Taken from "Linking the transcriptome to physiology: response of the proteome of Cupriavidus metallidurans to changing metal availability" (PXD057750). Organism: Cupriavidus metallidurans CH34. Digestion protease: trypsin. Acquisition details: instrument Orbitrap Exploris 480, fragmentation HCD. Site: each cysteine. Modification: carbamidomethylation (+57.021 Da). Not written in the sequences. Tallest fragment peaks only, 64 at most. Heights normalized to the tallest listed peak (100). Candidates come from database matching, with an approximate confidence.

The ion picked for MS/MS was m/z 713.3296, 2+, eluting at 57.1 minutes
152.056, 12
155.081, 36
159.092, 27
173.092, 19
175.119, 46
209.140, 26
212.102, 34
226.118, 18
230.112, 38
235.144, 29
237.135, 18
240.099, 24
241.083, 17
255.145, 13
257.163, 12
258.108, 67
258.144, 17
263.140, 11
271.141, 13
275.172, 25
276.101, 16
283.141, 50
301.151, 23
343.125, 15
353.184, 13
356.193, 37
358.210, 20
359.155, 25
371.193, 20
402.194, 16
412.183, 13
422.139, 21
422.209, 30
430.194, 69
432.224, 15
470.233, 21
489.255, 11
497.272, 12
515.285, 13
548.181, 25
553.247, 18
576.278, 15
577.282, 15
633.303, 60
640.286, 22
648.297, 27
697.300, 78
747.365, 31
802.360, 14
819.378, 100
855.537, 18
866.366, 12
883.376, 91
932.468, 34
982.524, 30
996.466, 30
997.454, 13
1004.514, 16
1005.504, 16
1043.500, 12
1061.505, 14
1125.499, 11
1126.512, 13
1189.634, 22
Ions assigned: y2 +QK = 275.17, y3 +M(ox) = 422.21, y4 +M = 553.25, y5 +S = 640.29, y6 +G = 697.30, y7 +W = 883.38, y8 +I = 996.47, y9 +E = 1125.50, b2 +AT = 173.09, b3 +Q = 301.15, b4 +E = 430.19, y2-H2O = 257.16, y2-NH3 = 258.14, y3-CH4SO = 358.21, y5-CH4SO = 576.28, y6-CH4SO = 633.30, y7-CH4SO = 819.38, y7-NH3 = 866.37, y8-CH4SO = 932.47, y9-CH4SO = 1061.51, b2-H2O = 155.08, b3-H2O = 283.14, b4-H2O = 412.18, GSM internal = 276.10, QEI-H2O internal = 353.18, TQE internal = 359.16, QEI internal = 371.19, imm(W) = 159.09, y9 isotope = 1126.51
What it could be:
* ATQEIWGSMM(ox)QK: 95%
Mods: oxidation on M10 | Formula: C60H96N16O20S2 | Calculated monoisotopic mass: 1424.6428 Da | Precursor mass error: +1.3 ppm | Backbone bonds with an ion: 9 of 11 | Protein's organism: Cupriavidus metallidurans